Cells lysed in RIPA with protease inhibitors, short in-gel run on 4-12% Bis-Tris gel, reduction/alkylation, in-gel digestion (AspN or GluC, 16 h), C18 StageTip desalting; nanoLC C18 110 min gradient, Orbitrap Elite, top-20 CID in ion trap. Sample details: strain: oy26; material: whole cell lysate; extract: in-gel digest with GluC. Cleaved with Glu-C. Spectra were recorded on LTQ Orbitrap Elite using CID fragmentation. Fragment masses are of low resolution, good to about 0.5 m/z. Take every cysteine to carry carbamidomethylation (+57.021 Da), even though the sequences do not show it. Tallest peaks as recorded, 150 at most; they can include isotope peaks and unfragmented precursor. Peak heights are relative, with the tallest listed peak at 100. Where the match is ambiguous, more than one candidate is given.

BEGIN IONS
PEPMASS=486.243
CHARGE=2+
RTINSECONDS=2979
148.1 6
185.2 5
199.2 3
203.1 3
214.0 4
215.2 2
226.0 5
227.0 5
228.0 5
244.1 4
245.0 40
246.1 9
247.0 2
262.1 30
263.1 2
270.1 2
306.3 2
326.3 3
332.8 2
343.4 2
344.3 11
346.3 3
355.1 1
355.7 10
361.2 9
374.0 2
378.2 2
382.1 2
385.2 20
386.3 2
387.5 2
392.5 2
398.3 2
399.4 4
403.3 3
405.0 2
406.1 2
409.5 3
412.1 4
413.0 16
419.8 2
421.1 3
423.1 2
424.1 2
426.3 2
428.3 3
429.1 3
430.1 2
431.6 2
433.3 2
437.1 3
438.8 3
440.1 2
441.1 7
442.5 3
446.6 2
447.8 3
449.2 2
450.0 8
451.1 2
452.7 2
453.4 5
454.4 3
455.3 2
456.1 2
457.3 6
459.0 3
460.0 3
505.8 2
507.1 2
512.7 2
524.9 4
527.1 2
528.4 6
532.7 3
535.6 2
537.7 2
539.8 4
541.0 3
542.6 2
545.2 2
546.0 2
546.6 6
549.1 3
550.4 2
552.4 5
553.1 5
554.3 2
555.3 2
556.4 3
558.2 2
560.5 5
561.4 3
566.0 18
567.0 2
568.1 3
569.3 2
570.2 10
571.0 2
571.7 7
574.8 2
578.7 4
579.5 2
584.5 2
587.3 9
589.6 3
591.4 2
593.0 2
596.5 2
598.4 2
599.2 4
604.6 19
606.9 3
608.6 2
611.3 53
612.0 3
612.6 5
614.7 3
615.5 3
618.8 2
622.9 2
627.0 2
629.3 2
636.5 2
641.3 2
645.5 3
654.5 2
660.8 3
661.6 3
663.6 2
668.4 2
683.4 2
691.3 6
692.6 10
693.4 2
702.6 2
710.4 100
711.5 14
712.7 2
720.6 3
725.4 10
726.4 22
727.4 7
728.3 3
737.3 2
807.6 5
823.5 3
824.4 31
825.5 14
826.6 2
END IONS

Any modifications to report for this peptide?
The answer is no.

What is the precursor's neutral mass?
Applying (m/z − 1.00728) × 2 yields 970.471 Da.

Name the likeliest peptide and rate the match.
RLDPEVNE, 98%

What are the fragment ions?
ion	m/z
y1	148.1
y2	262.1
y3	361.2
y5	587.3
b3	385.2
b5	611.3
b6	710.4
b6(2+)	355.7
b7	824.4
b7(2+)	413.0
y2-18	244.1
y2-17	245.0
y5-17	570.2
b3 iso1	386.3
b6 iso1	711.5
b7 iso1	825.5

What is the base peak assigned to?
The m/z 710.4 peak is b6, meaning the first 6 residues (RLDPEV), charge 1+.

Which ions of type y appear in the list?
y1, y2, y3 and y5.